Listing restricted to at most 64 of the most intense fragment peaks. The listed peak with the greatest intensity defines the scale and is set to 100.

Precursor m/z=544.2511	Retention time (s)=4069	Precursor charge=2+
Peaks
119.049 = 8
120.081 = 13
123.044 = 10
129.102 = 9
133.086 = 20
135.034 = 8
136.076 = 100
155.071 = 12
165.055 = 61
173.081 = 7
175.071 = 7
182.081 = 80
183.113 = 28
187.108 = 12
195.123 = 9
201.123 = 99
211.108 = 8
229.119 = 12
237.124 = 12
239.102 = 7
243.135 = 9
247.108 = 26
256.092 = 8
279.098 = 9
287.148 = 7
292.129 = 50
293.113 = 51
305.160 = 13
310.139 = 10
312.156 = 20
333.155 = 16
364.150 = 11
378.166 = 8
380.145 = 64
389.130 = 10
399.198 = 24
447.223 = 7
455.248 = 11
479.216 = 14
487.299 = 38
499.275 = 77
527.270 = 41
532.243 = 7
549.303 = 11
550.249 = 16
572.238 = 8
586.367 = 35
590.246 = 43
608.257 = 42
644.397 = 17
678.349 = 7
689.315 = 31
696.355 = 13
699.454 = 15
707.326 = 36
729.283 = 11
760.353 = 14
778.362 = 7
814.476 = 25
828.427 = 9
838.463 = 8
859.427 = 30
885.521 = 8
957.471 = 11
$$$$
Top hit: EVTYDVAQY (0.99)
Modifications: none
Chemical formula: C49H70N10O18
Error: +0.6 ppm
Bonds covered: 5 of 8
Precursor neutral mass: 1086.488 Da
Residues the ladder does not order: E1-V2, T3-D5
Peak identities: y1 at 182.08, y2 at 310.14, b2 at 229.12, b5 at 608.26, b6 at 707.33, b7 at 778.36, y2-18 at 292.13, y2-17 at 293.11, y3-17 at 364.15, b2-18 at 211.11, b3-18 at 312.16, b5-18 at 590.25, b6-18 at 689.32, b7-18 at 760.35, a2 at 201.12, internal YDV at 378.17, internal TYD at 380.15, internal VTYD at 479.22, immonium Y at 136.08

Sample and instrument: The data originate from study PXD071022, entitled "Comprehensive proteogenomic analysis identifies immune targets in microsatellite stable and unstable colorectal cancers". The sample under study is from Homo sapiens. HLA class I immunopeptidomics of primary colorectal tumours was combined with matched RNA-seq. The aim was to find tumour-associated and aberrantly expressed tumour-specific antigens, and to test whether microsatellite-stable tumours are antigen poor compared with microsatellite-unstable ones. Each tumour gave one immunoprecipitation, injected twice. Experimental condition: material: primary tumor tissue (colon); clinical group: colorectal adenocarcinoma; extract: HLA class I peptides (W6/32 immunoprecipitation). The peptides were analyzed without enzymatic digestion. The mass spectrometer used for acquisition was Orbitrap Ascend.